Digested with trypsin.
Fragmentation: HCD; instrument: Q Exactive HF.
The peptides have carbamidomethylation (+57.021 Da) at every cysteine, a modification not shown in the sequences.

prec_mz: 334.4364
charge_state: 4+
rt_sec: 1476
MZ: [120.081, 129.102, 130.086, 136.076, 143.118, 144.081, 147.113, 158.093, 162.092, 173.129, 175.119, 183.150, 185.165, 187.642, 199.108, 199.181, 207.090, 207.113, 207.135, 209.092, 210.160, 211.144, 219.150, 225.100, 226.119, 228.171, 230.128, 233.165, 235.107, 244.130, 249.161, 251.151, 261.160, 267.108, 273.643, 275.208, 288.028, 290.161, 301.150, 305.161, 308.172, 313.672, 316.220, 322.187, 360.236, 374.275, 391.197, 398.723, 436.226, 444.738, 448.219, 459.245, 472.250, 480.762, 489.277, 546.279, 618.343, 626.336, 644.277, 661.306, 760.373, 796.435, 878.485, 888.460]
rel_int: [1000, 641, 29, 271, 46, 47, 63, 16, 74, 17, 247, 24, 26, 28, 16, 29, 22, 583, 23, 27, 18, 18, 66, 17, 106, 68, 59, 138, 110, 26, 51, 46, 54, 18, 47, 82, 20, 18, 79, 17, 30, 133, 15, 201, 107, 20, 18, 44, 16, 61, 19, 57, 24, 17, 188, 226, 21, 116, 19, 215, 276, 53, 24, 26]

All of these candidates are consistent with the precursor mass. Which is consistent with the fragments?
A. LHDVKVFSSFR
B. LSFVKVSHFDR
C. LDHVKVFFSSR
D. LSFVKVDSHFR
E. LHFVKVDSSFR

LSFVKVDSHFR, listed as D.

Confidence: near certain, 99%
Fragment ions: F immonium = 120.08, y1-NH3 = 158.09, a2 = 173.13, y1 = 175.12, int SF-CO = 207.11, int SH = 225.10, int VK = 228.17, y3++ = 230.13, int SF = 235.11, y4++ = 273.64, y2-NH3 = 305.16, y2 = 322.19, y7-NH3++ = 436.23, y7++ = 444.74, y3 = 459.25, y4 = 546.28, y5-NH3 = 644.28, y5 = 661.31, y6 = 760.37, y7 = 888.46